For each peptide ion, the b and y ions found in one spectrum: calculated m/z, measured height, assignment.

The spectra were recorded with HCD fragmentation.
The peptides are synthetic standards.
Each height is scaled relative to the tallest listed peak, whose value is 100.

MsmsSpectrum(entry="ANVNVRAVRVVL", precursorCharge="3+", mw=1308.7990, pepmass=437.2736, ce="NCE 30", peakList=[(132.102, 3, "y1"), (186.087, 18, "b2"), (231.170, 1, "y2"), (285.156, 1, "b3"), (406.777, 7, "y7²⁺"), (456.311, 20, "y8²⁺"), (486.340, 2, "y4"), (513.333, 46, "y9²⁺"), (562.867, 100, "y10²⁺"), (619.888, 74, "y11²⁺"), (656.445, 4, "y6")])

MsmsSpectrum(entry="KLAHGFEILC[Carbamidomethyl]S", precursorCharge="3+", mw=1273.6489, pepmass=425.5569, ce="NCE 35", peakList=[(106.050, 63, "y1"), (225.645, 1, "b4²⁺"), (242.186, 2, "b2"), (254.156, 3, "b5²⁺"), (266.081, 43, "y2"), (313.223, 3, "b3"), (327.690, 11, "b6²⁺"), (392.211, 100, "b7²⁺"), (448.753, 59, "b8²⁺"), (450.282, 15, "b4"), (505.295, 5, "b9²⁺"), (507.304, 7, "b5"), (654.372, 10, "b6"), (783.415, 90, "b7"), (896.499, 67, "b8"), (1009.583, 6, "b9")])

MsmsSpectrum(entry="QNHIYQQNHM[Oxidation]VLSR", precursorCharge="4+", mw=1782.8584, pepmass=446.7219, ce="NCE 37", peakList=[(175.119, 58, "y1"), (243.109, 6, "b2"), (262.151, 78, "y2"), (375.235, 81, "y3"), (379.703, 19, "y6²⁺"), (380.168, 39, "b3"), (436.724, 6, "y7²⁺"), (474.303, 100, "y4"), (493.252, 11, "b4"), (508.246, 3, "b12³⁺"), (621.339, 22, "y5"), (656.315, 17, "b5"), (758.398, 8, "y6"), (784.374, 3, "b6"), (872.441, 3, "y7")])

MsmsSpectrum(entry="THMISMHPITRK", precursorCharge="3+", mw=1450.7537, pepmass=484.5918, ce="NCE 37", peakList=[(147.113, 2, "y1"), (239.114, 49, "b2"), (303.214, 2, "y2"), (307.703, 20, "y5²⁺"), (370.154, 24, "b3"), (376.232, 8, "y6²⁺"), (404.262, 19, "y3"), (483.238, 5, "b4"), (485.269, 5, "y8²⁺"), (517.346, 21, "y4"), (541.811, 4, "y9²⁺"), (570.270, 8, "b5"), (607.331, 6, "y10²⁺"), (614.398, 100, "y5"), (701.311, 4, "b6"), (751.457, 10, "y6"), (882.498, 3, "y7"), (969.530, 12, "y8"), (1082.614, 1, "y9")])

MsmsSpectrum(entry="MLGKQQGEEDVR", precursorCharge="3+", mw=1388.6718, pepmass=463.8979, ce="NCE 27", peakList=[(175.119, 6, "y1"), (245.132, 11, "b2"), (274.187, 53, "y2"), (389.214, 5, "y3"), (480.723, 2, "y8²⁺"), (518.257, 8, "y4"), (544.770, 8, "y9²⁺"), (558.307, 2, "b5"), (573.281, 100, "y10²⁺"), (629.823, 69, "y11²⁺"), (647.299, 5, "y5"), (704.321, 19, "y6"), (832.380, 13, "y7"), (960.438, 14, "y8")])

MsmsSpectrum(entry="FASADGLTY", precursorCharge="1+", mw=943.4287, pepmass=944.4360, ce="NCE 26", peakList=[(182.081, 2, "y1"), (219.113, 15, "b2"), (283.129, 40, "y2"), (306.145, 15, "b3"), (377.182, 9, "b4"), (396.213, 3, "y3"), (453.234, 2, "y4"), (492.209, 62, "b5"), (549.230, 33, "b6"), (568.261, 11, "y5"), (639.298, 13, "y6"), (662.314, 100, "b7"), (726.330, 20, "y7"), (763.362, 68, "b8"), (797.368, 4, "y8")])

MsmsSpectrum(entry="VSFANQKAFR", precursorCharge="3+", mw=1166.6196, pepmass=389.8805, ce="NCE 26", peakList=[(175.119, 6, "y1"), (187.108, 9, "b2"), (322.187, 5, "y2"), (325.193, 1, "y5²⁺"), (382.214, 13, "y6²⁺"), (393.224, 16, "y3"), (417.733, 36, "y7²⁺"), (491.267, 53, "y8²⁺"), (521.319, 15, "y4"), (534.783, 100, "y9²⁺"), (649.378, 10, "y5"), (763.421, 17, "y6"), (834.458, 19, "y7")])

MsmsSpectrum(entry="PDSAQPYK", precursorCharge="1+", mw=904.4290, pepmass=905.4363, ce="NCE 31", peakList=[(147.113, 11, "y1"), (213.087, 10, "b2"), (300.119, 19, "b3"), (310.176, 12, "y2"), (371.156, 25, "b4"), (407.229, 100, "y3"), (499.215, 54, "b5"), (535.287, 4, "y4"), (596.267, 8, "b6"), (606.325, 4, "y5"), (693.357, 19, "y6"), (759.331, 4, "b7")])

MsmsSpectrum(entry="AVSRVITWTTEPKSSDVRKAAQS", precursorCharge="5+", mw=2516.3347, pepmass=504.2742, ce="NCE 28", peakList=[(106.050, 4, "y1"), (171.113, 12, "b2"), (207.627, 2, "b4²⁺"), (257.161, 3, "b5²⁺"), (313.703, 1, "b6²⁺"), (364.227, 2, "b7²⁺"), (380.227, 100, "y7²⁺"), (414.246, 5, "b4"), (425.233, 7, "y12³⁺"), (501.930, 2, "y14³⁺"), (504.278, 18, "y5"), (513.314, 14, "b5"), (524.773, 2, "y10²⁺"), (535.613, 14, "y15³⁺"), (588.820, 1, "y11²⁺"), (597.639, 12, "y16³⁺"), (626.398, 8, "b6"), (631.322, 12, "y17³⁺"), (637.347, 21, "y12²⁺"), (671.362, 1, "b12²⁺"), (701.868, 3, "y13²⁺"), (727.446, 6, "b7"), (752.392, 10, "y14²⁺"), (802.916, 12, "y15²⁺")])

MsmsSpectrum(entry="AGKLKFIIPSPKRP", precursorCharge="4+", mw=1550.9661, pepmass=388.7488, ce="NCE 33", peakList=[(116.071, 2, "y1"), (129.066, 4, "b2"), (249.163, 18, "y4²⁺"), (257.161, 7, "b3"), (272.172, 5, "y2"), (292.679, 7, "y5²⁺"), (323.208, 6, "b6²⁺"), (341.206, 51, "y6²⁺"), (370.245, 17, "b4"), (379.750, 5, "b7²⁺"), (397.748, 17, "y7²⁺"), (400.267, 15, "y3"), (436.292, 3, "b8²⁺"), (454.290, 3, "y8²⁺"), (494.317, 5, "y13³⁺"), (497.319, 58, "y4"), (527.824, 3, "y9²⁺"), (528.334, 2, "b10²⁺"), (584.352, 29, "y5"), (591.872, 2, "y10²⁺"), (645.408, 4, "b6"), (681.404, 100, "y6"), (758.492, 4, "b7"), (794.488, 6, "y7"), (907.572, 2, "y8"), (1054.641, 1, "y9")])

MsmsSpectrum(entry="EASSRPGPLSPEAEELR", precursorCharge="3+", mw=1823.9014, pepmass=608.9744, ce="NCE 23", peakList=[(201.087, 3, "b2"), (288.203, 3, "y2"), (417.246, 2, "y3"), (422.214, 100, "y7²⁺"), (448.235, 2, "b9²⁺"), (465.730, 21, "y8²⁺"), (491.751, 4, "b10²⁺"), (531.252, 2, "b5"), (546.288, 5, "y4"), (570.798, 2, "y10²⁺"), (617.325, 12, "y5"), (647.836, 6, "y12²⁺"), (725.886, 1, "y13²⁺"), (746.368, 7, "y6"), (769.402, 4, "y14²⁺"), (812.918, 24, "y15²⁺"), (843.421, 40, "y7"), (848.437, 3, "y16²⁺"), (895.463, 3, "b9"), (930.453, 10, "y8"), (982.495, 10, "b10"), (1043.537, 1, "y9")])

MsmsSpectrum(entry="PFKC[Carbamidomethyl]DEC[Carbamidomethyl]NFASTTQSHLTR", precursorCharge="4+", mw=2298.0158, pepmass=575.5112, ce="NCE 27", peakList=[(175.119, 5, "y1"), (245.128, 5, "b2"), (276.167, 16, "y2"), (315.170, 18, "y8³⁺"), (324.644, 5, "b5²⁺"), (371.204, 2, "y6²⁺"), (373.223, 5, "b3"), (389.165, 5, "b6²⁺"), (389.251, 11, "y3"), (421.728, 18, "y7²⁺"), (469.181, 14, "b7²⁺"), (472.251, 18, "y8²⁺"), (515.767, 70, "y9²⁺"), (526.202, 14, "b8²⁺"), (526.310, 11, "y4"), (551.286, 100, "y10²⁺"), (599.736, 11, "b9²⁺"), (613.342, 25, "y5"), (624.820, 39, "y11²⁺"), (648.281, 9, "b5"), (681.842, 14, "y12²⁺"), (685.639, 9, "y17³⁺"), (734.662, 18, "y18³⁺"), (741.400, 16, "y6"), (842.448, 16, "y7"), (1030.528, 9, "y9"), (1101.565, 5, "y10")])